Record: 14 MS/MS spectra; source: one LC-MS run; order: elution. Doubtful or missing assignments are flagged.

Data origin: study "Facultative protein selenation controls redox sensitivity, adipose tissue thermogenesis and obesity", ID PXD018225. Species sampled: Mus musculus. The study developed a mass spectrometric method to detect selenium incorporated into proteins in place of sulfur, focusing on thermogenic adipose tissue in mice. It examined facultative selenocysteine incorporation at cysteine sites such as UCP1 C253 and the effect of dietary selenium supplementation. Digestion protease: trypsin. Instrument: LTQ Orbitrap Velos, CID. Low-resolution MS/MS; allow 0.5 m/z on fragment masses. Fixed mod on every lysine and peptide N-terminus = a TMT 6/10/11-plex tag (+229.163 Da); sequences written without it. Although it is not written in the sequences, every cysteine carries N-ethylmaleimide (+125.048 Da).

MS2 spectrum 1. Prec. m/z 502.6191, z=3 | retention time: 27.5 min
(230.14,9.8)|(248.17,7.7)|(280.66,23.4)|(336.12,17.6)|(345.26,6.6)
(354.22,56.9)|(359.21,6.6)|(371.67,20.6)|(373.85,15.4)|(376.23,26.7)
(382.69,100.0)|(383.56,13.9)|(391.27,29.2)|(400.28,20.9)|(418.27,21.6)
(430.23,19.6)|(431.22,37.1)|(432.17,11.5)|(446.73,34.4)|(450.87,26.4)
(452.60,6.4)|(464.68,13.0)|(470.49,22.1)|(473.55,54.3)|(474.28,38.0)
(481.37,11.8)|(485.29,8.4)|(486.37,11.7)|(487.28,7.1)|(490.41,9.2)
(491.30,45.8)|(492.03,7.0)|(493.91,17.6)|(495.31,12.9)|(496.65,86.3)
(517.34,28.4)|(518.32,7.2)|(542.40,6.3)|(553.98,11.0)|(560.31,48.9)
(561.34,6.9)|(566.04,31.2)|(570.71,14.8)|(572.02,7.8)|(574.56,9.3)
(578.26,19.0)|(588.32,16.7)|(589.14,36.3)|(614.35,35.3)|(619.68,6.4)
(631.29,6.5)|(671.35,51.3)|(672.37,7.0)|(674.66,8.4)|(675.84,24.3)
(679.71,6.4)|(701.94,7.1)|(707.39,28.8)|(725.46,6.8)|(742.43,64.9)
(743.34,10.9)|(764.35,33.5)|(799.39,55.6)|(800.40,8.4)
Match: unknown

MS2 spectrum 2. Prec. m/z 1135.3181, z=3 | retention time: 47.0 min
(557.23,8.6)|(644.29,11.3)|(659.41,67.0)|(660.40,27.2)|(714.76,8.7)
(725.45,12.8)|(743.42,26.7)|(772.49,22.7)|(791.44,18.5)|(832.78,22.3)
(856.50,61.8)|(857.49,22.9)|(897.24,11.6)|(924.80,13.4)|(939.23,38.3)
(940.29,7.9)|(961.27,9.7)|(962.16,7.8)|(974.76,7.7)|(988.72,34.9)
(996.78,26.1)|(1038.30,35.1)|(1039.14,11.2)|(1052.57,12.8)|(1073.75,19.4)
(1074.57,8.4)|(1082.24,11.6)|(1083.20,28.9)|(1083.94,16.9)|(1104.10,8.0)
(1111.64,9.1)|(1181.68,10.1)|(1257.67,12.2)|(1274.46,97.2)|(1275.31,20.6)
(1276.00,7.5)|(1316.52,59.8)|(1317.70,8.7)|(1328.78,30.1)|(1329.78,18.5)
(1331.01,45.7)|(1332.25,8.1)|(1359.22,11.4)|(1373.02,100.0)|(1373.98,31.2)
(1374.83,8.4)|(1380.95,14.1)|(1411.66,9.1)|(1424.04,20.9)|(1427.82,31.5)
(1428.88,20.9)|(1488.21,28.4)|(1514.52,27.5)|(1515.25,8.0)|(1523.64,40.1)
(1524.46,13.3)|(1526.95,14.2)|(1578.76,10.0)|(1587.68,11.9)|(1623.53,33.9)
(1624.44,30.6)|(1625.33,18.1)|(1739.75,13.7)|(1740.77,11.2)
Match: QAGASVLPVETEAQEHVVAQKLPGEK as its M+1 isotope - 99%
Modifications: only the fixed ones | Matched intensity: 73% | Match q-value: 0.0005 | From protein: Band 4.1-like protein 2 (Epb41l2, O70318) | Protein positions: 785-810 | Protein's organism: Mus musculus
Peak annotations:
  557.23 b4
  644.29 b5
  659.41 y4
  660.40 y4 isotope
  725.45 b6-H2O
  743.42 b6
  772.49 y5
  832.78 y11++
  856.50 b7
  857.49 b7 isotope
  897.24 y12++
  939.23 b16++
  961.27 y13++
  988.72 b17++
  996.78 y14++
  1038.30 b18++
  1073.75 b19++
  1111.64 y16++
  1181.68 b10
  1257.67 y7
  1274.46 y19++
  1316.52 b21++
  1328.78 y8
  1329.78 y8 isotope
  1331.01 y20++
  1373.02 b22++
  1411.66 b12
  1424.04 y22++
  1427.82 y9
  1428.88 y9 isotope
  1488.21 y24++
  1514.52 b25++ or y25-H2O++
  1523.64 y25++
  1526.95 y10
  1739.75 b15
  1740.77 b15 isotope

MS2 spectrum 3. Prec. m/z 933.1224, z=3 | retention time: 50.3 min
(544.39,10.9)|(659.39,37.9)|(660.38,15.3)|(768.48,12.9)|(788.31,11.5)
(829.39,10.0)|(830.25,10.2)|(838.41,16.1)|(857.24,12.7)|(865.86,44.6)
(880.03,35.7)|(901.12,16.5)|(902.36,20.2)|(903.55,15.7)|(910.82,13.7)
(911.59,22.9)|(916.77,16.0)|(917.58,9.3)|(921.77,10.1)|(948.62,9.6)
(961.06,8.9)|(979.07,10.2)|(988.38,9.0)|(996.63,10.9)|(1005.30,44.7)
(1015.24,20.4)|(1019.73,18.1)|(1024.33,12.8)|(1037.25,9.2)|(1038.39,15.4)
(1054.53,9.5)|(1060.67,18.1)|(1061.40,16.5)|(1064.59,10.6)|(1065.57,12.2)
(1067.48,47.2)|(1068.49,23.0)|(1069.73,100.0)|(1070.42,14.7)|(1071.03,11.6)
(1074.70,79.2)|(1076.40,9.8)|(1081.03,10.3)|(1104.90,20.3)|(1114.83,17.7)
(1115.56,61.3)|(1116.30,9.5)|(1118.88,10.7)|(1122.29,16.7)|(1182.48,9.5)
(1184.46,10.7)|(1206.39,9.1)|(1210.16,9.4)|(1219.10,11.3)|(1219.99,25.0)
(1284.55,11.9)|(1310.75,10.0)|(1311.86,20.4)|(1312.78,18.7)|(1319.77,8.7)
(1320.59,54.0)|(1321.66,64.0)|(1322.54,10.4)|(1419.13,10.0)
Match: EANDENYGPGPSLRPPNVACWR as its M+1 isotope - 85% or EANDENYGPGPSLRPPN(+0.98)VACWR - 10%
Modifications: only the fixed ones | Matched intensity: 33% | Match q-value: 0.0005 | From protein: Protein PRRC2C (Prrc2c, Q3TLH4) | Protein positions: 160-181 | Protein's organism: Mus musculus
Peak annotations (top candidate):
  544.39 b3
  659.39 b4
  788.31 b5
  865.86 b14++
  902.36 b6
  1005.30 y17++
  1019.73 b17++
  1065.57 b7
  1067.48 y8
  1068.49 y8 isotope
  1069.73 y18++
  1104.90 b19++
  1122.29 b8
  1311.86 b21++

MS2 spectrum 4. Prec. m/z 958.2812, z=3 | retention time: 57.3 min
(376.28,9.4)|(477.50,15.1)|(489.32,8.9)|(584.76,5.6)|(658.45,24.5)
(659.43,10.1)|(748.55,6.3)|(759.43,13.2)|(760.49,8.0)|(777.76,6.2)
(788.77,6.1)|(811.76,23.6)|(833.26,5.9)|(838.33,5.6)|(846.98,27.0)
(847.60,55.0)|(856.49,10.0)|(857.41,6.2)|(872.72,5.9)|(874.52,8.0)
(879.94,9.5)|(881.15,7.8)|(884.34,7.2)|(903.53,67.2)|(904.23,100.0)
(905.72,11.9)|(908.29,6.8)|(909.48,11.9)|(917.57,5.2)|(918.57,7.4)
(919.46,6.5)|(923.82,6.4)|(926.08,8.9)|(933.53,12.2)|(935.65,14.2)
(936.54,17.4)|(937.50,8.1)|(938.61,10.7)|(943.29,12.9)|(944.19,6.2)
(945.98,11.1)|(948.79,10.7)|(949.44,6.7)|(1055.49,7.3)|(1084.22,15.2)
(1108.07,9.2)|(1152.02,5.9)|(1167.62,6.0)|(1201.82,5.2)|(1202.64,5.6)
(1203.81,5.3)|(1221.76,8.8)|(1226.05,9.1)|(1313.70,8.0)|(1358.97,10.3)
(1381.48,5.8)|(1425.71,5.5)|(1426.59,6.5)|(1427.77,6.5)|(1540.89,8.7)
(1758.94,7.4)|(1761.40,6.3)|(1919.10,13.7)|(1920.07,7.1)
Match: AKRPLLVLGSQALLPPTPANK as its M+1 isotope - 90%
Modifications: only the fixed ones | Matched intensity: 33% | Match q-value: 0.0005 | From protein: 2-hydroxyacyl-CoA lyase 2 (Ilvbl, Q8BU33) | Protein positions: 283-303 | Protein's organism: Mus musculus
Peak annotations:
  376.28 y1
  477.50 y7++
  658.45 b2 or y4
  759.43 y5
  760.49 y5 isotope
  811.76 b11++
  846.98 b12++
  856.49 y6
  857.41 y6 isotope
  903.53 b13++
  936.54 y7-NH3
  937.50 y7-NH3 isotope
  1108.07 y19++ or b17++
  1919.10 b14
  1920.07 b14 isotope

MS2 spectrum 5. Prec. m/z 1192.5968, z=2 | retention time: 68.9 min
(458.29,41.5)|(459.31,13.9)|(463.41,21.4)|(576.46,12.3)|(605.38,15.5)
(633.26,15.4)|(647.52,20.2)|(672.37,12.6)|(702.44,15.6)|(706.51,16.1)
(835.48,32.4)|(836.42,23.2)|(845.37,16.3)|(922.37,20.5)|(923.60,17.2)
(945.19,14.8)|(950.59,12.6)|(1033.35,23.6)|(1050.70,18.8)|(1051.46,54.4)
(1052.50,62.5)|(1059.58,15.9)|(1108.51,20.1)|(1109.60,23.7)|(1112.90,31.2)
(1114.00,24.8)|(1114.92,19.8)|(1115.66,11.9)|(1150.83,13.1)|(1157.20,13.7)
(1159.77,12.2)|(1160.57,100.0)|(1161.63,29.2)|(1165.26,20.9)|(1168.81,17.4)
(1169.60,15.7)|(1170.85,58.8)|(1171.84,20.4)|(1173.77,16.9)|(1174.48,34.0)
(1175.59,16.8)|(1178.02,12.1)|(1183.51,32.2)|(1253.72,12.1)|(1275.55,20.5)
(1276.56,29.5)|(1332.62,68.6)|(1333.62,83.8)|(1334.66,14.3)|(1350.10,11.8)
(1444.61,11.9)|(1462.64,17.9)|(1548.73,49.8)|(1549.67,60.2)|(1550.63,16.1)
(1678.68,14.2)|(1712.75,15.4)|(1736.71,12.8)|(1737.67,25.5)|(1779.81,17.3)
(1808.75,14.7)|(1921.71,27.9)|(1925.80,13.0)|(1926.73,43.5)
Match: LDFTESEGPCSSEALSK as its M+1 isotope - 99%
Modifications: only the fixed ones | Matched intensity: 31% | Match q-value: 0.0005 | From protein: Eukaryotic translation initiation factor 4 gamma 3 (Eif4g3, Q80XI3) | Protein positions: 1396-1412 | Protein's organism: Mus musculus
Peak annotations:
  458.29 b2
  459.31 b2 isotope
  463.41 y2
  576.46 y3
  605.38 b3
  647.52 y4
  706.51 b4
  835.48 b5
  922.37 b6
  950.59 y7
  1051.46 b7
  1108.51 b8
  1183.51 precursor-H2O++
  1275.55 y9
  1332.62 y10
  1548.73 y12
  1736.71 b13
  1779.81 a14
  1925.80 y15

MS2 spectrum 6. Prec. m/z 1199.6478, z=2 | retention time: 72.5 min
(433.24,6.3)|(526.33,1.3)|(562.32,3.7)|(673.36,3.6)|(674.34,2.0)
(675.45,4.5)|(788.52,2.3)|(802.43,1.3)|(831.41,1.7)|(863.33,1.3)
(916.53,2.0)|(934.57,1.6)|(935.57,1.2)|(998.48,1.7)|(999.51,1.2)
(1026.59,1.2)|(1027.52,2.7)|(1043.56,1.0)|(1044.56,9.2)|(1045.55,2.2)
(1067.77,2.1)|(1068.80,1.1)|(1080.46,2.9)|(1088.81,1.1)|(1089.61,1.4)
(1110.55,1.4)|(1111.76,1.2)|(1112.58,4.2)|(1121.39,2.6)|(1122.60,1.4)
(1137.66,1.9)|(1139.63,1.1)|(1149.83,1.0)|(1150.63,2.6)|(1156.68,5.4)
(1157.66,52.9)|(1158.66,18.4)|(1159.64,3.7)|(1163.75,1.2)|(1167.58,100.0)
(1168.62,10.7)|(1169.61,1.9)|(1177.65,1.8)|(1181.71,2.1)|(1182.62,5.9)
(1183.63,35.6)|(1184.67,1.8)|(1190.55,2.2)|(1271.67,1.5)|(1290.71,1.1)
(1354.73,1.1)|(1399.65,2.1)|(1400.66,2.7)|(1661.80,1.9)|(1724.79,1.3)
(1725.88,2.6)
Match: TLNDELEIIEGM(+15.99)KFDR as its M+1 isotope - 70% or none of these - 30%
Peak annotations:
  673.36 b4
  674.34 b4 isotope
  1027.52 b7-NH3
  1044.56 b7
  1045.55 b7 isotope
  1157.66 b8
  1158.66 b8 isotope
  1399.65 b10

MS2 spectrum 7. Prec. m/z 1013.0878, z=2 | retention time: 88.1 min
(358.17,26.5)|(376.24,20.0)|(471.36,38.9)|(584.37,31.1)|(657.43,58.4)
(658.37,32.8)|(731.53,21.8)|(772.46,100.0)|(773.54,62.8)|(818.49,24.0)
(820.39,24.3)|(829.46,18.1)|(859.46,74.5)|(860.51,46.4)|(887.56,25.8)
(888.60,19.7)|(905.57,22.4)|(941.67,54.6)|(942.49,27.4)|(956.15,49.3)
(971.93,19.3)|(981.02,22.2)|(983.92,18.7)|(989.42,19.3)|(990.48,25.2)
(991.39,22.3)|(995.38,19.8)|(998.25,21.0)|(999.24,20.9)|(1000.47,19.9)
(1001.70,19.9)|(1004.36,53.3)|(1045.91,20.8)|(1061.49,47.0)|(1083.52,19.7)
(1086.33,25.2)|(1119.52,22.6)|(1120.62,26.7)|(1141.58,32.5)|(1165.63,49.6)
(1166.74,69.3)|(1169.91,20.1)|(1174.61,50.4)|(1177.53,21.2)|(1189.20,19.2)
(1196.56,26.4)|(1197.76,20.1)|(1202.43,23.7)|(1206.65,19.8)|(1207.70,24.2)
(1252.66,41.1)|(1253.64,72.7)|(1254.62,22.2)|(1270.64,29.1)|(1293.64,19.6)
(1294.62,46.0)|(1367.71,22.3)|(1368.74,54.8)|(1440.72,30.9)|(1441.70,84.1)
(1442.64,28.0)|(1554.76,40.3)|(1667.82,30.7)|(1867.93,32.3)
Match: QIIFSSLFSPQGNK as its M+1 isotope - 98%
Modifications: only the fixed ones | Matched intensity: 39% | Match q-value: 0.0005 | From protein: Integrator complex subunit 15 (Ints15, Q8BGA7) | Protein positions: 92-105 | Protein's organism: Mus musculus
Peak annotations:
  358.17 b1
  376.24 y1
  471.36 b2
  584.37 b3
  657.43 y4-H2O
  658.37 y4-H2O isotope
  731.53 b4
  772.46 y5
  773.54 y5 isotope
  818.49 b5
  859.46 y6
  860.51 y6 isotope
  887.56 b6-H2O
  905.57 b6
  989.42 y7-NH3
  1004.36 precursor-NH3++
  1119.52 y8
  1165.63 b8
  1206.65 y9
  1252.66 b9
  1293.64 y10
  1440.72 y11

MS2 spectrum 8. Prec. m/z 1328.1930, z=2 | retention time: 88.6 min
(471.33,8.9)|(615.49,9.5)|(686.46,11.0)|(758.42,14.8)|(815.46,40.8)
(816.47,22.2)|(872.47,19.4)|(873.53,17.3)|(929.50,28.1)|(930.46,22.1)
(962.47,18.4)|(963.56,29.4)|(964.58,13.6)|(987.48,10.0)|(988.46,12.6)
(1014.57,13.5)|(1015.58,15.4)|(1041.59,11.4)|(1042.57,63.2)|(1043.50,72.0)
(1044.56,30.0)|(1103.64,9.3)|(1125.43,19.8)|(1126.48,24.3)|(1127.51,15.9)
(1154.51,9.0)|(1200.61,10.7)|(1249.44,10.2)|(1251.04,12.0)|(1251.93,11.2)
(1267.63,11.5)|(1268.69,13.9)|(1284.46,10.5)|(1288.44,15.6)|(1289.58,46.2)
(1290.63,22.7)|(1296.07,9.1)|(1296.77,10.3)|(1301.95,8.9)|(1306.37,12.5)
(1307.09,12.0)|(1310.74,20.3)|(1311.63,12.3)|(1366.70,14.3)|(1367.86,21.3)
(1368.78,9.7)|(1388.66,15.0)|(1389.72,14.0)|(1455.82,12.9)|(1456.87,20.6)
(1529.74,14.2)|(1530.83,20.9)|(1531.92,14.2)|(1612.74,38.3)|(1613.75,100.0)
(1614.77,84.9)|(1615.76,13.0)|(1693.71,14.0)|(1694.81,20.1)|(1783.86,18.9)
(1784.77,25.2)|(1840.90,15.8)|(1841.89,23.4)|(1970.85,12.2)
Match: QLGSAGEGLPQ(+0.98)VYYFGPCGK - 50% or QLGSAGEGLPQVYYFGPCGK as its M+1 isotope - 40%
From protein: Casein kinase I isoform gamma-1 (Csnk1g1, Q8BTH8) | Protein positions: 93-112 | Protein's organism: Mus musculus
Peak annotations (top candidate):
  471.33 b2
  615.49 b4
  686.46 b5
  758.42 y4
  815.46 y5
  816.47 y5 isotope
  872.47 b7
  929.50 b8
  962.47 y6
  1014.57 a9
  1042.57 b9
  1125.43 y7
  1268.69 b11
  1367.86 b12
  1368.78 b12 isotope
  1530.83 b13
  1531.92 b13 isotope
  1613.75 y11
  1614.77 y11 isotope
  1783.86 y13
  1784.77 y13 isotope
  1840.90 b15

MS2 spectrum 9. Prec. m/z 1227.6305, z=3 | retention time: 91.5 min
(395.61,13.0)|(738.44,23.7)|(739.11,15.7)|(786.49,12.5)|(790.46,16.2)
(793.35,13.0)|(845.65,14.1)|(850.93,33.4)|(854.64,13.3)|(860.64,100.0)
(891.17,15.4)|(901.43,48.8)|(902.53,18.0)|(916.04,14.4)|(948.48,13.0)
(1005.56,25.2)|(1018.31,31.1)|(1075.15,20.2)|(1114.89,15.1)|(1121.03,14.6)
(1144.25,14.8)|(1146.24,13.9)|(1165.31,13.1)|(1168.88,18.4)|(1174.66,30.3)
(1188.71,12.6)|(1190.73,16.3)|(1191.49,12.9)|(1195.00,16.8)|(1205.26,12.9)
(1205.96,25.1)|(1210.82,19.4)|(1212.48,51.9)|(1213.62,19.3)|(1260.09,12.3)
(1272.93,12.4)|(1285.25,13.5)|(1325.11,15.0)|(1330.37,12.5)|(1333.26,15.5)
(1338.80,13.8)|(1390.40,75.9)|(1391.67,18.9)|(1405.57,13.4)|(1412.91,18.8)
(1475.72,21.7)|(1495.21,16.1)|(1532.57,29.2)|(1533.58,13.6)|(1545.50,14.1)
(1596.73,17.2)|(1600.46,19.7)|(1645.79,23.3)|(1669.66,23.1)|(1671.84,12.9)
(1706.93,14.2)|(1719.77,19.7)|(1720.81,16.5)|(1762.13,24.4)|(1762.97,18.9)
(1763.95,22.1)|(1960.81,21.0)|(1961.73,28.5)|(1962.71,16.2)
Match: IGWSLDSCSTQLGEEPFSYGYGGTGKK as its M+1 isotope - 99%
Modifications: only the fixed ones | Matched intensity: 44% | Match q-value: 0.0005 | From protein: Heterogeneous nuclear ribonucleoprotein U-like protein 1 (Hnrnpul1, Q8VDM6) | Protein positions: 285-311 | Protein's organism: Mus musculus
Peak annotations:
  395.61 y3++
  738.44 y10++
  786.49 b5
  790.46 y3
  860.64 y12++
  901.43 b6
  902.53 b6 isotope
  948.48 y5
  1005.56 y6
  1018.31 y15++
  1390.40 y21++
  1475.72 y10
  1495.21 y23-H2O++
  1532.57 b11
  1533.58 b11 isotope
  1645.79 b12
  1669.66 y26++
  1719.77 y12
  1720.81 y12 isotope
  1960.81 b15
  1961.73 b15 isotope

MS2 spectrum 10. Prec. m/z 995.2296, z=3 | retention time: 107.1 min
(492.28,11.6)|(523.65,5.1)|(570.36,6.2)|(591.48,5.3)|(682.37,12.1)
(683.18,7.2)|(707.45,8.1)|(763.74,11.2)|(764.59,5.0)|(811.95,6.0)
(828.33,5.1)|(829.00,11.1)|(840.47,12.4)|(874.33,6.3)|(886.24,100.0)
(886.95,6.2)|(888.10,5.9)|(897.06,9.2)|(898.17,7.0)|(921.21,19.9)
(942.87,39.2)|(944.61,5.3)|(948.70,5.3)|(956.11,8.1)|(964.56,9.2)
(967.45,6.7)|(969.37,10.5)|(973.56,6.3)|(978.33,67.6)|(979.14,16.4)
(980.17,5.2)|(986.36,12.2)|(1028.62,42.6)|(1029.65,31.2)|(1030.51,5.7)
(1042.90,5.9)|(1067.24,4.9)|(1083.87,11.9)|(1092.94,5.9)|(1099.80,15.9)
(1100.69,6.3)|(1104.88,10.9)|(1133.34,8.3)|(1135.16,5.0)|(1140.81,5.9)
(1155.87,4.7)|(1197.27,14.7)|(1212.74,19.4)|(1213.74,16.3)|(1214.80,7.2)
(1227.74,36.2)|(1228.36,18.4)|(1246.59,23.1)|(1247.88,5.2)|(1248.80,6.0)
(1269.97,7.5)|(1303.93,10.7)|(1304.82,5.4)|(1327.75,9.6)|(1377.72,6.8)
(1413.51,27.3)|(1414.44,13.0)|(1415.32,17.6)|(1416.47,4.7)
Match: FDVQSSLKYEDLAPCITLK as its M+1 isotope - 98%
Modifications: only the fixed ones | Matched intensity: 49% | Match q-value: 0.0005 | From protein: Tripeptidyl-peptidase 2 (Tpp2, Q64514) | Protein positions: 773-791 | Protein's organism: Mus musculus
Peak annotations:
  492.28 b2
  591.48 b3
  682.37 b8++
  886.24 b11++
  942.87 b12++
  978.33 b13++
  1028.62 y6
  1029.65 y6 isotope
  1099.80 y7
  1100.69 y7 isotope
  1140.81 b15++
  1212.74 y8
  1213.74 y8 isotope
  1246.59 y17++
  1247.88 b17++
  1303.93 y18++
  1327.75 y9

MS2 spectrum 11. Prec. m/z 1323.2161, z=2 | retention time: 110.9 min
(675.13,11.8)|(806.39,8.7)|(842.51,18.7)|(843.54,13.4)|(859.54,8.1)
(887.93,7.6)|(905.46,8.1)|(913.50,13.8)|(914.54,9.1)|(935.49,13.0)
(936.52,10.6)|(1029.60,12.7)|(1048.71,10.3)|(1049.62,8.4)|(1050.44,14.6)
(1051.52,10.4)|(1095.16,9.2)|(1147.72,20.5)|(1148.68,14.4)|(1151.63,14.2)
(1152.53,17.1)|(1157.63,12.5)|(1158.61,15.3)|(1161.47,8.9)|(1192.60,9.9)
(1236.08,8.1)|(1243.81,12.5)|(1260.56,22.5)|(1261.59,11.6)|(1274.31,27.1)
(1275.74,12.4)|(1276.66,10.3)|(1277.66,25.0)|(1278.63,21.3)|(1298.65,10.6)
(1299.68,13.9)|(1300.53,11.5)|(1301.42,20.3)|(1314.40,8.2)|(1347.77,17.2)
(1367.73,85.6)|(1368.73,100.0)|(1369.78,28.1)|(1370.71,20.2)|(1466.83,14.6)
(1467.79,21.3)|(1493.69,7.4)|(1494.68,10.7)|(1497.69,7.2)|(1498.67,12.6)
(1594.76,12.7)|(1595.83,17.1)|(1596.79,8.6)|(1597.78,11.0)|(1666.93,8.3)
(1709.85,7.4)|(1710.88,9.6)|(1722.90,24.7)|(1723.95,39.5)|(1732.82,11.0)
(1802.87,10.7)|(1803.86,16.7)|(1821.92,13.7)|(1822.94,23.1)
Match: VFTTQELVQAFTHAPAALEADR as its M+1 isotope - 45% or VFTTQELVQ(+0.98)AFTHAPAALEADR - 40% or none of these - 15%
From protein: Activator of 90 kDa heat shock protein ATPase homolog 1 (Ahsa1, Q8BK64) | Protein positions: 225-246 | Protein's organism: Mus musculus
Peak annotations (top candidate):
  806.39 b5
  842.51 y8
  913.50 y9
  914.54 y9 isotope
  935.49 b6
  1048.71 b7
  1049.62 b7 isotope
  1147.72 b8
  1148.68 b8 isotope
  1151.63 y11
  1158.61 y21++
  1275.74 b9
  1276.66 b9 isotope
  1298.65 y12
  1369.78 y13
  1370.71 y13 isotope
  1493.69 b11
  1497.69 y14
  1709.85 y16
  1710.88 y16 isotope
  1802.87 b14
  1821.92 y17-NH3

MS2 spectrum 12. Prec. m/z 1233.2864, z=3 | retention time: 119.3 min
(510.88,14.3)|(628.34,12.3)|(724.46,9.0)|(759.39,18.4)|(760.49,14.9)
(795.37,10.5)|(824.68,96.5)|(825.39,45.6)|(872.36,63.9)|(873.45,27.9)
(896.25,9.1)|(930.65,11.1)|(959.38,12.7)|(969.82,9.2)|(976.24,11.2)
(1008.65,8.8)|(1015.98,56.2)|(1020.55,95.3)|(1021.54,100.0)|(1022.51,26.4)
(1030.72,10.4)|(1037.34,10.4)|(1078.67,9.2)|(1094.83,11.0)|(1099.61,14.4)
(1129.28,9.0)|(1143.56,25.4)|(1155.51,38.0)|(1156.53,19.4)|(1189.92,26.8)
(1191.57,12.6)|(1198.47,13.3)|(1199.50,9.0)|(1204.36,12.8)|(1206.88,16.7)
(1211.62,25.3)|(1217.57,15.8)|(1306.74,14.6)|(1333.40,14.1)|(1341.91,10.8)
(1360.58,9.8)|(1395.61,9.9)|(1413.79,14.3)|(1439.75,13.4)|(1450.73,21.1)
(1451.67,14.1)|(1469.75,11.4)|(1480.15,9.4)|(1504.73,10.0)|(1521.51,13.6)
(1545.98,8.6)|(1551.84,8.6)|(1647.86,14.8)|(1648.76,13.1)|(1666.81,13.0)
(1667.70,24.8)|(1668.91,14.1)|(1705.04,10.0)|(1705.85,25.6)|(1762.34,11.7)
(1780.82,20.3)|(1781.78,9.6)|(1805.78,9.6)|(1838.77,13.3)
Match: CATELPWAPDLDLGPDPSLSQDPGAAALHDLR as its M+2 isotope - 75% or CATELPWAPDLDLGPDPSLSQ(+0.98)DPGAAALHDLR as its M+1 isotope - 10%
From protein: Prolyl 3-hydroxylase 1 (P3h1, Q3V1T4) | Protein positions: 80-111 | Protein's organism: Mus musculus
Peak annotations (top candidate):
  510.88 y10++
  724.46 y6
  759.39 b4
  795.37 y7
  824.68 y16++
  872.36 b5
  873.45 b5 isotope
  930.65 y18++
  959.38 y19++
  1015.98 y20++ or b16-H2O++
  1020.55 y10
  1155.51 b7
  1156.53 b7 isotope
  1217.57 b20++
  1551.84 b11
  1647.86 y16
  1666.81 b12
  1705.04 b30++

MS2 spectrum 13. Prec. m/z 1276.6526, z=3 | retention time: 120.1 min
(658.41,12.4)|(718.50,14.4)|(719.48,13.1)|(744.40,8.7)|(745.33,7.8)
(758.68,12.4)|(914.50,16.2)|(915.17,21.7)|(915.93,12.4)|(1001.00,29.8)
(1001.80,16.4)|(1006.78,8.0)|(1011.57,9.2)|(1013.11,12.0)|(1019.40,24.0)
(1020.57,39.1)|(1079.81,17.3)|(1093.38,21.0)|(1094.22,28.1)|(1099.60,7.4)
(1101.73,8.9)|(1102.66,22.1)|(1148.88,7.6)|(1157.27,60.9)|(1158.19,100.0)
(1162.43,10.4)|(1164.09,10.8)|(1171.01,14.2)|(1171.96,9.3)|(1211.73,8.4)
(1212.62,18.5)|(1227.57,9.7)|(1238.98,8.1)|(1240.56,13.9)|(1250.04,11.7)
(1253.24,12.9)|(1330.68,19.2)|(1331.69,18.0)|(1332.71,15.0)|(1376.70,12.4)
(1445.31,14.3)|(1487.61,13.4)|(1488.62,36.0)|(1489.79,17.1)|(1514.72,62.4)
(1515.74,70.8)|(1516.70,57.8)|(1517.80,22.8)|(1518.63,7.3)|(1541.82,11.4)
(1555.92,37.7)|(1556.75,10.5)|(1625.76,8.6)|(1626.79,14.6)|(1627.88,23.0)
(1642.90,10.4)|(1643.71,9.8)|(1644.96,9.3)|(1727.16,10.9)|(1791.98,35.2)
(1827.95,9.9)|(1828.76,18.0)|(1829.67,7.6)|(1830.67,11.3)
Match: FILDGWHEMEPENPLFQPSPSMNNLVAQ(+0.98)K - 40% or FILDGWHEMEPENPLFQPSPSMNN(+0.98)LVAQK - 15% or FILDGWHEMEPENPLFQPSPSMN(+0.98)NLVAQK - 15% or none of these - 30%
Peak annotations (top candidate):
  658.41 y4-NH3
  718.50 b4
  744.40 b10++
  758.68 y12++
  914.50 b13++
  1001.00 y16++
  1019.40 b15++
  1093.38 b16++
  1148.88 b17-NH3++
  1157.27 b17++
  1171.01 y19++
  1227.57 b8
  1330.68 a9
  1487.61 b10
  1515.74 y12
  1516.70 y12 isotope
  1555.92 y25++
  1625.76 y13-H2O
  1626.79 b26++ or y13-NH3
  1727.16 b28++
  1827.95 b13

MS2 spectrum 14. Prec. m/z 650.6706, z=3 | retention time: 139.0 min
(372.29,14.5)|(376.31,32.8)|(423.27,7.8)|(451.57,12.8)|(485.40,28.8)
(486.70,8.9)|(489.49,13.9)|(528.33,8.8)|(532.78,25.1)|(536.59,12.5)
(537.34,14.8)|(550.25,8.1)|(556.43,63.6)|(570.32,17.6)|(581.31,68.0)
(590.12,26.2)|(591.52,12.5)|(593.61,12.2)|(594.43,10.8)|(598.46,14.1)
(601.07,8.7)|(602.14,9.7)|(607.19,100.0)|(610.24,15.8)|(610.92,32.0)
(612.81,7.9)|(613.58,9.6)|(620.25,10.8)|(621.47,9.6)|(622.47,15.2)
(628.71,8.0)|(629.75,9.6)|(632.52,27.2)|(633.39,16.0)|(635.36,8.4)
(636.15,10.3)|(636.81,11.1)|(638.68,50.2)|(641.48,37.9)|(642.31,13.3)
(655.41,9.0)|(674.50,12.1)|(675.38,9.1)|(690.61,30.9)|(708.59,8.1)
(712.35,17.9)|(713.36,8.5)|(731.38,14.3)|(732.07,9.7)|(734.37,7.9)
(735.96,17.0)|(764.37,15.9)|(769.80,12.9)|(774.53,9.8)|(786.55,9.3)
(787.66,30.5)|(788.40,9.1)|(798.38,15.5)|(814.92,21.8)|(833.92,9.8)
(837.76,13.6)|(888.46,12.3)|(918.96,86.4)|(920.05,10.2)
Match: TVPFCSTFAAFFTR as its M+1 isotope - 60% or none of these - 40%
Peak annotations:
  423.27 y3
  570.32 y4
  638.68 y10++
  641.48 y5
  642.31 y5 isotope
  674.50 b4
  690.61 b10++
  712.35 y6
  713.36 y6 isotope